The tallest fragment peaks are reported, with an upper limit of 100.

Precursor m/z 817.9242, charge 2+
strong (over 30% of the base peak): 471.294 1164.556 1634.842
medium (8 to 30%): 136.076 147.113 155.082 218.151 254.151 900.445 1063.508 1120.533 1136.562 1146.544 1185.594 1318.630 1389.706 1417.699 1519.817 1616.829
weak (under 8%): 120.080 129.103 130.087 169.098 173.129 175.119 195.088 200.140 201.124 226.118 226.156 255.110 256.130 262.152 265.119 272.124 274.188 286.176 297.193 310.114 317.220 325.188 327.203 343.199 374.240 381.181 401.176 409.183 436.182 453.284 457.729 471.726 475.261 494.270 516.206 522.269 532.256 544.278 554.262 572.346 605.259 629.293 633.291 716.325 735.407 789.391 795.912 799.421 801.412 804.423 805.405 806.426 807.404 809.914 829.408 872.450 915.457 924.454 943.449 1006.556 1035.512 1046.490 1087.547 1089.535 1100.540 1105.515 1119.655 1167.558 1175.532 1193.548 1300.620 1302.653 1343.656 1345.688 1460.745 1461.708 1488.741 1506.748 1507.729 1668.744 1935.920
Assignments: y1 +K = 147.11, y2 +A = 218.15, y3 +V = 317.22, y4 +G = 374.24, y5 +P = 471.29, y6 +T = 572.35, y7 +Y = 735.41, y10 +SLA = 1006.56, y11 +L = 1119.66, y14 +RED = 1519.82, b3 +DRE = 401.18, b4 +D = 516.21, b5 +L = 629.29, b6 +S = 716.33, b7 +L = 829.41, b8 +A = 900.45, b9 +Y = 1063.51, b9^2+ = 532.26, b10 +T = 1164.56, b12 +PG = 1318.63, b13 +V = 1417.70, b14 +A = 1488.74, y1-H2O = 129.10, y1-NH3 = 130.09, y2-H2O = 200.14, y2-NH3 = 201.12, b2-NH3 = 255.11, b9-NH3 = 1046.49, b10-H2O = 1146.54, b12-H2O = 1300.62, a7 = 801.41, a8 = 872.45, a9 = 1035.51, a10 = 1136.56, a13 = 1389.71, a14 = 1460.75, precursor = 1634.84, PG internal = 155.08, PGV internal = 254.15, TPG internal = 256.13, YT internal = 265.12, PGVA internal = 325.19, immonium Y = 136.08
Peptide: DREDLSLAYTPGVAK
Estimated probability: 99%
Other possibilities: none close
PTMs: none
Matched intensity: 71%
Bond coverage: 13 of 14
Organism: Streptomyces rimosus
Order taken from the database: R2-E3

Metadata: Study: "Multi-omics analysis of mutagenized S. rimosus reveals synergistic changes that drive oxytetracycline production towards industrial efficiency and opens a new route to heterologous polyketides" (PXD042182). The sample material stems from Streptomyces rimosus subsp. rimosus. The sample: material: cells. Protease used: trypsin. Spectra from Q Exactive HF. The software merged each recognised isotope cluster into one peak at charge 1.